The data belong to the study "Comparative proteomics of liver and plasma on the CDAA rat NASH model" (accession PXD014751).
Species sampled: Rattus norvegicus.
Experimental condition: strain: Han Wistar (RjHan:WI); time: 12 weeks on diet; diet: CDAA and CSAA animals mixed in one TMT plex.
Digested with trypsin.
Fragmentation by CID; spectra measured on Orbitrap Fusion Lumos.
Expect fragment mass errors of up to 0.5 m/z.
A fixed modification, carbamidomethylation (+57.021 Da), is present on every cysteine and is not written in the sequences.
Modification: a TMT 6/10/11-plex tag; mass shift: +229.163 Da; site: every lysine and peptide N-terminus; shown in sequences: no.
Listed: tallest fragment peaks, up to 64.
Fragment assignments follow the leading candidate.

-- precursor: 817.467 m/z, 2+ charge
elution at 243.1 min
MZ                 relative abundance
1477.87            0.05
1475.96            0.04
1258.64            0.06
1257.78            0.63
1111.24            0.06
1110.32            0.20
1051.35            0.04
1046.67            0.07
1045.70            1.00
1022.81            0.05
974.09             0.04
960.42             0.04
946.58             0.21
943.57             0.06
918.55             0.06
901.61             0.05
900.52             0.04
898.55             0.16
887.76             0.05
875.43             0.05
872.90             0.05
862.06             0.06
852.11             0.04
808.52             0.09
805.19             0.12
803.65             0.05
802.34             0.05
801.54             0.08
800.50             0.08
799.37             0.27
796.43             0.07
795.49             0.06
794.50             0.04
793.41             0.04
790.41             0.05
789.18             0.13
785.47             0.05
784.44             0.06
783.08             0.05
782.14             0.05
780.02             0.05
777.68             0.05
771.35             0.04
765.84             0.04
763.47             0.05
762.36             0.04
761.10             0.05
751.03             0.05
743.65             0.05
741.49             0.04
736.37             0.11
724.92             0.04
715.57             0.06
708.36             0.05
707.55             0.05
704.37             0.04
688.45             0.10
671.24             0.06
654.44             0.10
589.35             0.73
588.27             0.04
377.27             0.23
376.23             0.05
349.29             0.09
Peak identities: 1045.70 [y9], 589.35 [b3], 1257.78 [y11], 377.27 [b1], 946.58 [b6], 898.55 [y8], 736.37 [b4], 688.45 [y6], 808.52 [p-H2O²⁺], 349.29 [a1], 1046.67 [y9 isotope], 1258.64 [y11 isotope], 918.55 [a6], 784.44 [y7-NH3], 708.36 [a4]
ID: FPDFPIPGVLFR, likely, 80%